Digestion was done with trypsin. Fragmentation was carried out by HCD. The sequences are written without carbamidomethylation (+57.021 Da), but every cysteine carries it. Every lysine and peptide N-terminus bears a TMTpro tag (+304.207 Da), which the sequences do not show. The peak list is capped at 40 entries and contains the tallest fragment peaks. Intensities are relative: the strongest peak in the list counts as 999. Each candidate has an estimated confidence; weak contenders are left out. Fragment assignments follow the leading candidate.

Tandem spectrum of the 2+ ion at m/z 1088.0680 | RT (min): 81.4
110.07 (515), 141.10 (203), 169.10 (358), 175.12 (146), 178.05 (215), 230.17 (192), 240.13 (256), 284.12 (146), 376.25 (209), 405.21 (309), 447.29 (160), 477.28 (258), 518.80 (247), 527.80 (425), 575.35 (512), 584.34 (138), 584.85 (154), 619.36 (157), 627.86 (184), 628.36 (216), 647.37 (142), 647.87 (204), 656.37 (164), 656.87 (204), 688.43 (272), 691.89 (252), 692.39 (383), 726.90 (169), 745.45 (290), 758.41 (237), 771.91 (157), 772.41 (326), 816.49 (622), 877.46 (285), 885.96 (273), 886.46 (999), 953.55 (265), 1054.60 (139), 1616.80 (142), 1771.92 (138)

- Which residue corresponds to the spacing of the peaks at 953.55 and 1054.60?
  They sit 101.05 apart, and that matches threonine (T) (residue mass 101.05).

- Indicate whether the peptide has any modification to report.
  No, none to report.

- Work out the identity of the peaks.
  405.21,y4
376.25,b1 +A
447.29,b2 +A
575.35,b3 +Q
688.43,b4 +I
745.45,b5 +G
816.49,b6 +A
953.55,b7 +H
1054.60,b8 +T
584.34,b9^2 +L
627.86,b10^2 +S
656.37,b11^2 +G
691.89,b12^2 +A
771.91,b13^2 +C
885.96,b15^2 +LD
647.37,b11-H2O^2
141.10,internal PA-CO
169.10,internal PA
240.13,internal PAA
284.12,internal DPA
110.07,immonium H
584.85,b9^2 iso1
628.36,b10^2 iso1
647.87,b11-H2O^2 iso1
656.87,b11^2 iso1
692.39,b12^2 iso1

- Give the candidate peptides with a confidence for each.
  AAQIGAHTLSGACLDPAAF - 0.99